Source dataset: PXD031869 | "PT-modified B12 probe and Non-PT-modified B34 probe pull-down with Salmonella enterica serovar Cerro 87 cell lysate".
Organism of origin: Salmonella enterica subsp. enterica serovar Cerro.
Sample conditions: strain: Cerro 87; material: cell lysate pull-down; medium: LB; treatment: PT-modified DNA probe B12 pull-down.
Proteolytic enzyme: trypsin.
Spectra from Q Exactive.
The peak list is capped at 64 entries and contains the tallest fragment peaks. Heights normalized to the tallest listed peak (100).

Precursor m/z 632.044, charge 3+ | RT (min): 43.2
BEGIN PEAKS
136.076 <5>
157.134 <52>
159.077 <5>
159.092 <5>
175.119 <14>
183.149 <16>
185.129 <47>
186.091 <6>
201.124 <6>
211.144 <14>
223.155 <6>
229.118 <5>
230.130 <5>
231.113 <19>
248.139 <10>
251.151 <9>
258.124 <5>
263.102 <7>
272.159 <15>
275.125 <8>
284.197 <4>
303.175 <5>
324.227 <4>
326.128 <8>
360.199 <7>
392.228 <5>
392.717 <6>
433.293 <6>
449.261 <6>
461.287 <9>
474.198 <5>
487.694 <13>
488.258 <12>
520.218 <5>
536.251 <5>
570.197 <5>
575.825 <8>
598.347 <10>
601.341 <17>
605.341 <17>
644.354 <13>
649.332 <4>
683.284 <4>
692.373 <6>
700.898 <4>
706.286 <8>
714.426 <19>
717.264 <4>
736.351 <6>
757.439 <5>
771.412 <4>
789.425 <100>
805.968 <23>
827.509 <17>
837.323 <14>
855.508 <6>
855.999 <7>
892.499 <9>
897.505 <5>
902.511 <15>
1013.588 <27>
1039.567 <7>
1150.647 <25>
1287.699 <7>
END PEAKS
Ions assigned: 175.119 -> y1, 303.175 -> y2, 360.199 -> y3, 488.258 -> y4, 601.341 -> y5, 714.426 -> y6, 827.509 -> y7, 1013.588 -> y8, 1150.647 -> y9, 575.825 -> y9^2+, 1287.699 -> y10, 644.354 -> y10^2+, 700.898 -> y11^2+, 757.439 -> y12^2+, 805.968 -> y13^2+, 855.508 -> y14^2+, 185.129 -> b2, 284.197 -> b3, 157.134 -> a2, 183.149 -> internal PL-CO, 211.144 -> internal PL, 223.155 -> internal IH-CO, 251.151 -> internal IH, 275.125 -> internal HH, 324.227 -> internal PLI, 461.287 -> internal PLIH, 598.347 -> internal PLIHH, 159.092 -> Imm-W
Suggested sequence: AIVPLIHHWLIIQGQR
Certainty: firm, 99%
Other contenders: none found
Cleavages seen: 14 of 15
Neutral mass: 1893.110 Da
Looks chimeric with: QFFDEGMHLPSPYGIR, charge 3, m/z 631.97; its peaks: 605.341 -> y5, 692.373 -> y6, 789.425 -> y7, 902.511 -> y8, 1039.567 -> y9